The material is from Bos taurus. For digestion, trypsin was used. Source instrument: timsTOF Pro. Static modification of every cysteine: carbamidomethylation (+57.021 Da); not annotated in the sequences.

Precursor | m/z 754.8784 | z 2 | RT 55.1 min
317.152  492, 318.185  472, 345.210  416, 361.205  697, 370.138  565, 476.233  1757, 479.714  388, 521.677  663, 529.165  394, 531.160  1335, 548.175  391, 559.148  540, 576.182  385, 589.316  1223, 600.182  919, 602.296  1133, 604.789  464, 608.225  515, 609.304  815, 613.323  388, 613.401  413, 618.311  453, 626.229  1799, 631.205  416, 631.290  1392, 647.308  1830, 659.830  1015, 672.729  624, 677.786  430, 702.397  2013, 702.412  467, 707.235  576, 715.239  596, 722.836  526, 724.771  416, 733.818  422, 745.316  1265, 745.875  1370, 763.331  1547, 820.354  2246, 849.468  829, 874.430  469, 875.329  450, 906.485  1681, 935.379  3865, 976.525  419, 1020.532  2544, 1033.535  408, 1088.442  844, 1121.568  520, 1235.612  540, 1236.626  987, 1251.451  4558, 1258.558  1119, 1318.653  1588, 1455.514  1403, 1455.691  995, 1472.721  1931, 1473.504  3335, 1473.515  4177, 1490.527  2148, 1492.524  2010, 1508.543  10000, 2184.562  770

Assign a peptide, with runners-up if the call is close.
ATTNTNGFLIDVDK (99%)

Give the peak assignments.
361.205: y3 | 476.233: y4 | 589.316: y5 | 609.304: y11-H2O^2 | 618.311: y11^2 | 659.830: y12-H2O^2 | 702.397: y6 | 745.875: prec-H2O^2 | 849.468: y7 | 906.485: y8 | 1020.532: y9 | 1033.535: b10 | 1121.568: y10 | 1235.612: y11 | 1318.653: y12-H2O

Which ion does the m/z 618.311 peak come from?
At m/z 618.311 the ion is y11^2, which denotes the last 11 residues (NTNGFLIDVDK), charge 2+.